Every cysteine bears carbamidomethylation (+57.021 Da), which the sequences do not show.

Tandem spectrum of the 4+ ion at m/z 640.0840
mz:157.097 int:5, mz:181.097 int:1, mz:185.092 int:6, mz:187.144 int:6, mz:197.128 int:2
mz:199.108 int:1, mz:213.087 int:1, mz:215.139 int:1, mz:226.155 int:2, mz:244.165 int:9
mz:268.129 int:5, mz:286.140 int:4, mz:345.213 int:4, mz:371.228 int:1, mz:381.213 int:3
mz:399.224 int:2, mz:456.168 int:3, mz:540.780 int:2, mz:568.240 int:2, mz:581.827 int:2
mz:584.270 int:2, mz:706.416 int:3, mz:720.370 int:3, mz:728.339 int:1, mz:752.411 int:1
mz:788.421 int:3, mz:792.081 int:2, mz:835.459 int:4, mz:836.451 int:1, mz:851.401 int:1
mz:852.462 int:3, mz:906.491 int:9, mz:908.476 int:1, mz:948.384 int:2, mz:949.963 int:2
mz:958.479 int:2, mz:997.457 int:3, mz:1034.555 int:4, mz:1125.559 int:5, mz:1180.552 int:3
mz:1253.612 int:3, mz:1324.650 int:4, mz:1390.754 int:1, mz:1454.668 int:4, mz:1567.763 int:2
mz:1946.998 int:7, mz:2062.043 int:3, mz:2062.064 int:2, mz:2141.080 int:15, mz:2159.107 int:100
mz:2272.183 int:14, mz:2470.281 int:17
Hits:
- SPTLPDNEKGQLDKQAETFITPK: high, 99%
Modifications: none; Chemical formula: C112H181N29O39; Calculated monoisotopic mass: 2556.3071 Da; Precursor error: -0.1 ppm; Matched intensity: 81%; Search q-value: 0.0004; Source protein: Microtubule-associated protein (LOC113108378, A0A6P6Q501); Neutral mass: 2556.307 Da
Peaks accounted for: 157.097 is a2, 181.097 is internal PT-H2O, 185.092 is b2, 187.144 is internal TL-CO, 197.128 is internal TL-H2O, 199.108 is internal PT, 213.087 is internal PD, 215.139 is internal TL, 226.155 is y2-H2O, 244.165 is y2, 268.129 is b3-H2O, 286.140 is b3, 345.213 is y3, 371.228 is a4, 381.213 is b4-H2O, 399.224 is b4, 581.827 is y10++, 584.270 is internal PDNEK, 706.416 is y6, 720.370 is y19+++, 788.421 is y14++, 835.459 is y7, 852.462 is y15++, 906.491 is y8, 908.476 is y16-NH3++, 1034.555 is y9, 1390.754 is y12, 2062.043 is y18, 2141.080 is y19-H2O, 2159.107 is y19, 2272.183 is y20, 2470.281 is y22

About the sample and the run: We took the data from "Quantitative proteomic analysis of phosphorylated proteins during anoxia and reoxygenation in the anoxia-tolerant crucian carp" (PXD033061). Sampled organism(s): Carassius carassius. Sample conditions: material: brain; extract: phosphopeptides (TiO2 enrichment). Digestion enzyme: trypsin. Which instrument? Q Exactive.